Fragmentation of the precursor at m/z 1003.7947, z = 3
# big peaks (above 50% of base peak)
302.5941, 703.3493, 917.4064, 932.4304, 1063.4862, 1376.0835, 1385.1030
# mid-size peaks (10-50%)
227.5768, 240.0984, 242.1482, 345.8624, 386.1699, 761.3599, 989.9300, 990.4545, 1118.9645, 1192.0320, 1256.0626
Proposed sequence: LQQEQEQFDSAQGDNLFDQQAREER
Confidence in the match: 90%
Calculated monoisotopic mass: 3008.3496 Da
Intensity explained: 51%
Bonds covered: 7 of 24
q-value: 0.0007
From protein: GYF domain-containing protein (ASPBRDRAFT_170594, A0A1L9UY81)
Neutral mass: 3008.362 Da
Fragment matches: 703.3493 [y11^2+], 932.4304 [y16^2+], 989.9300 [y17^2+], 1063.4862 [y18^2+], 1192.0320 [y20^2+], 1256.0626 [y21^2+], 242.1482 [b2], 1376.0835 [y23-17^2+], 386.1699 [int. QQE]

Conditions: Organism: Aspergillus brasiliensis CBS 101740. The sample: strain: CBS 101740; material: conidia; treatment: untreated control; dose: 0 J/cm2. Proteolysis: trypsin. Instrument: Q Exactive HF.